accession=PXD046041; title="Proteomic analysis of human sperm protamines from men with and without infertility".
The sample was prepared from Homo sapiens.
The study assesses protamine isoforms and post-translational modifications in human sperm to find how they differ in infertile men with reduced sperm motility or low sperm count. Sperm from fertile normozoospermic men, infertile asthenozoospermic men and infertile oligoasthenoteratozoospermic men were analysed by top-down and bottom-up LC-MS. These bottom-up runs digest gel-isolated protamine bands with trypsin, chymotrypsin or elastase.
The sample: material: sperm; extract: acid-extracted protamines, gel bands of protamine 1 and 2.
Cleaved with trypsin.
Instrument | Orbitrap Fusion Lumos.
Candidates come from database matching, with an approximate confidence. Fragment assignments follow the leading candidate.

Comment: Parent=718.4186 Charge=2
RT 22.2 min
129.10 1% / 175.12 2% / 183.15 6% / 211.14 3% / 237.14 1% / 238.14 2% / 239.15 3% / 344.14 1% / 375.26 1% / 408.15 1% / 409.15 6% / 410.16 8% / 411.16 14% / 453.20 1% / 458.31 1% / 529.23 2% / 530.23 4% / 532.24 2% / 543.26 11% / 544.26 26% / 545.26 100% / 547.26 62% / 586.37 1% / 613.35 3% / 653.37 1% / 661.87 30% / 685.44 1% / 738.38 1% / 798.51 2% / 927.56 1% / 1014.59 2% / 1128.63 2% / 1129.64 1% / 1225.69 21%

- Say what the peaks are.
  175.12	y1
183.15	a2
211.14	b2
458.31	y4
586.37	y5
613.35	y11^2+
653.37	y12-NH3^2+
661.87	y12^2+
685.44	y6
798.51	y7
927.56	y8
1014.59	y9
1128.63	y10
1225.69	y11

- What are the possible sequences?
  LPPNSELVQAVLR (99%)

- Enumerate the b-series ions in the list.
  b2.

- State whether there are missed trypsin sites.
  No, none.

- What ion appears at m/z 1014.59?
  m/z 1014.59 is due to y9, that is, the last 9 residues (SELVQAVLR), charge 1+.